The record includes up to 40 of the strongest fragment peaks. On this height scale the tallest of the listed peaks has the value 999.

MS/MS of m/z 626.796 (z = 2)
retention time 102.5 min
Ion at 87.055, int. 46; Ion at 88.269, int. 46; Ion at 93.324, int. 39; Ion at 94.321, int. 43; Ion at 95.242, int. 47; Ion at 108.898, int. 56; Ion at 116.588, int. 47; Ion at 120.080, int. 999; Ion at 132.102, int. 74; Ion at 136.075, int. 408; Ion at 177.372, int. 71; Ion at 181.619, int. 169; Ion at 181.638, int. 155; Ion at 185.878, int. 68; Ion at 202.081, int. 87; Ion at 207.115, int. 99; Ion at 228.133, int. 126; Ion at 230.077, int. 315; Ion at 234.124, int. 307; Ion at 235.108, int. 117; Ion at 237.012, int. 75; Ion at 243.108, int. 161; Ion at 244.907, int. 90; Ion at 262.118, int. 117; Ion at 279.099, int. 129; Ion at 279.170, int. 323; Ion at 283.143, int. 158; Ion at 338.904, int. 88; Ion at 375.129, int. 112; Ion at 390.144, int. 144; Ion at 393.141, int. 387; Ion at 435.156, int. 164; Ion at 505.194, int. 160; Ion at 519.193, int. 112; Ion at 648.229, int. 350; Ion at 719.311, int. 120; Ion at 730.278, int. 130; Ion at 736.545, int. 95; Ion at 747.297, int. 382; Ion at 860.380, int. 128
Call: NQM[Oxidation]EEVINFL, probability 0.99
Modifications: oxidation on M3; Molecular formula: C54H85N13O19S; Calculated mass: 1251.5805 Da; Bond coverage: 7 of 9; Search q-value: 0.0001; Neutral mass: 1251.577 Da; Order not fixed by the main ion series: N1-Q2
Fragment matches: 87.055 is a1 | 120.080 is immonium F | 132.102 is y1 | 228.133 is int IN | 234.124 is int NF-CO | 243.108 is b2 | 262.118 is int NF | 279.170 is y2 | 390.144 is b3 | 505.194 is int M[Oxidation]EEV | 648.229 is b5 | 747.297 is b6 | 860.380 is b7

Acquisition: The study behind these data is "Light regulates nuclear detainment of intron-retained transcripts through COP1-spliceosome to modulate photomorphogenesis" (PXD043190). Sample organism: Arabidopsis thaliana. Sample conditions: genotype: DCS1 overexpression (YFP tag); treatment: immunoprecipitation bait DCS1 (YFP tag). Digest: trypsin. The instrument was Orbitrap Fusion, and the fragmentation method was HCD.